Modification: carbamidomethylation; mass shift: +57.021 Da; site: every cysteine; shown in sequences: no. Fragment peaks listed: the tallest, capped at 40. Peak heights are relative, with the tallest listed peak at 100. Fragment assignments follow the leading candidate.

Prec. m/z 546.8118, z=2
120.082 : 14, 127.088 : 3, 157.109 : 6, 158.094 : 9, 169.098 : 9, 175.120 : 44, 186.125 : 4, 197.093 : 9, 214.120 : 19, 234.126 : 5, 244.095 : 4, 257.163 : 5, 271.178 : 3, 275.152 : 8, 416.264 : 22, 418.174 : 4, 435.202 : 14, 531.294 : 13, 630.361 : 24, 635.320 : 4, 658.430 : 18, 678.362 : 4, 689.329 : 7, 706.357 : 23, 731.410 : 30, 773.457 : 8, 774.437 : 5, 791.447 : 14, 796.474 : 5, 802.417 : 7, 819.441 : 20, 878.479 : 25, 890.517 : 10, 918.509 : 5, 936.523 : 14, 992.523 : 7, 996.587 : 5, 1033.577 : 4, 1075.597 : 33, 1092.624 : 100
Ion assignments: {"175.120": "y1+", "658.430": "y6+", "773.457": "y7+", "936.523": "y8+", "435.202": "b3+", "635.320": "b5+", "706.357": "b6+", "819.441": "b7+", "918.509": "b8+", "157.109": "y1-H2O+", "158.094": "y1-NH3+", "257.163": "y2-NH3+", "418.174": "b3-NH3+", "689.329": "b6-NH3+", "802.417": "b7-NH3+", "678.362": "a6+", "791.447": "a7+", "890.517": "a8+", "1092.624": "precursor+"}
Ranked matches:
#1 RYDLSALVR, secure
Mass error: +0.3 ppm | Matched intensity: 56% | Backbone bonds with an ion: 7 of 8 | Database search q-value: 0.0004 | Source protein: Cation-independent mannose-6-phosphate receptor (IGF2R, P11717) | Neutral mass: 1091.609 Da

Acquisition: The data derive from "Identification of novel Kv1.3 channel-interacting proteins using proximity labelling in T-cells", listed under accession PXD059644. The biological source of the sample is Homo sapiens. Digestion protease: trypsin. Measurements were performed with Q Exactive as the instrument. Where isotope peaks gave a fragment's charge, it was converted to its singly charged m/z.